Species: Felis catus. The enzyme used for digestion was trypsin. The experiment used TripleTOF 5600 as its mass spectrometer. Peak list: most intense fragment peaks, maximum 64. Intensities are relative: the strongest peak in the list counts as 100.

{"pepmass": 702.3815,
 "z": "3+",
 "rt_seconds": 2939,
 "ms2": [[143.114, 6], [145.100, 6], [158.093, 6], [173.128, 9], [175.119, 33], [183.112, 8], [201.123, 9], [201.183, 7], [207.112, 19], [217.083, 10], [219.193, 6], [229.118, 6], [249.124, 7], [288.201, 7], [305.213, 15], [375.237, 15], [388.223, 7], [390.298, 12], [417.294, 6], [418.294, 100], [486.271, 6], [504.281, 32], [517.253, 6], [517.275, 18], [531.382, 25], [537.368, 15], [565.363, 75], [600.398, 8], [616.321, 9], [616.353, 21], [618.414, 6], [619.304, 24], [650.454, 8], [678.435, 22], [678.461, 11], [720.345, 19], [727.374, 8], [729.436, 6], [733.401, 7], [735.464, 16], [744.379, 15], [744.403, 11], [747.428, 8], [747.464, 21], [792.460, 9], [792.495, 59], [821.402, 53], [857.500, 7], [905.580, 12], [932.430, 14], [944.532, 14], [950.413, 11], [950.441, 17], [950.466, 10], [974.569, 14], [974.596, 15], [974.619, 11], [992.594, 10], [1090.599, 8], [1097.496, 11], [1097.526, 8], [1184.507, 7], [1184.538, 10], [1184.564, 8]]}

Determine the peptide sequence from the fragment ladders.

A neutral mass of 2104.123 Da follows from the precursor at m/z 702.3815 with charge 3+.

The y series is read from the C-terminus and starts from water plus a proton (19.018):
y1 175.119: +156.101 = R
y3 388.223: +213.104 = a mass that would fit G + R, or N + V
y4 517.275: +129.052 = E
y5 616.353: +99.078 = V
y6 744.403: +128.050 = Q
y7 857.500: +113.097 = L/I
y8 944.532: +87.032 = S
From the last y ion to the intact peptide (MH+): 1160.60 = a stretch of undetermined residues

From a start of one proton (1.007), the b ions read from the N-terminal end:
b1 418.294: +417.287 = L/I with the terminal +304.21
b2 531.382: +113.088 = L/I
b3 618.414: +87.032 = S
b4 747.464: +129.050 = E
b? 1090.599: +343.135 = a stretch of undetermined residues

Between the cleavages of b 1090.599 and y 944.532, by the precursor mass: 71.01 = A

Reading, N- to C-terminus: (+304.21)-LLSE[343.135]ASLQVE[213.104]R (unresolved stretches are given as masses). Each L may be isoleucine.

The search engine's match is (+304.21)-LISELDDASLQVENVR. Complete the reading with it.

343.135 Da is LDD, whose residues add up to 343.138.
213.104 Da is NV, whose residues add up to 213.111.
Calculated mass 2104.132 Da; observed 2104.123 Da.

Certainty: 0.99
Peak annotations: y1-17 at 158.09, y1 at 175.12, tag ion at 305.21, y3 at 388.22, a1 at 390.30, b1 at 418.29, y4 at 517.28, b2 at 531.38, b3-18 at 600.40, y5 at 616.35, b3 at 618.41, y6-17 at 727.37, b4-18 at 729.44, y13^2+ at 744.38, y6 at 744.40, b4 at 747.46, y7 at 857.50, y8 at 944.53, b7 at 1090.60